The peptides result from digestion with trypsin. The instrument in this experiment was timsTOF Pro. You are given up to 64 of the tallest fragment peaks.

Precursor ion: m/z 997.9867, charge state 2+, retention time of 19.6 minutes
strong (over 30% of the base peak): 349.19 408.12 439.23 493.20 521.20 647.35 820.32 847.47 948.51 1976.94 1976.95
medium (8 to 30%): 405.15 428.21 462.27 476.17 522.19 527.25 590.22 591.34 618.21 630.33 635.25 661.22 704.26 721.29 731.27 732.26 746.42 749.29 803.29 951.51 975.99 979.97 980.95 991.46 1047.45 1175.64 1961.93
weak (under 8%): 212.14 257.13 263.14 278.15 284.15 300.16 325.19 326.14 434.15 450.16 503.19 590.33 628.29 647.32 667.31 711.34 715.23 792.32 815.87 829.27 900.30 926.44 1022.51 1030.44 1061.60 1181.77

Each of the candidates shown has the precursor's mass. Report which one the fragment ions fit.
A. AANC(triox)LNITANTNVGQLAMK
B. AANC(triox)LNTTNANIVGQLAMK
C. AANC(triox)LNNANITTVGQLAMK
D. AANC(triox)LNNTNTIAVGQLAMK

C fits best. Matched b and y ions per candidate: 10 for A, 10 for B, 17 for C and 11 for D.

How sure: 90%
Annotation:
647.35  y6
948.51  y9
521.20  b5
493.20  a5
820.32  b8
847.47  y8
349.19  y3
408.12  b4
1047.45  b10
803.29  b8-NH3
746.42  y7
749.29  b7
635.25  b6
721.29  a7
1175.64  y11
732.26  b7-NH3
618.21  b6-NH3
731.27  b7-H2O
462.27  y4
630.33  y6-NH3
1061.60  y10
792.32  a8
503.19  b5-H2O
590.33  y5
450.16  internal-ANC(triox)L
257.13  b3
278.15  y2
1030.44  b10-NH3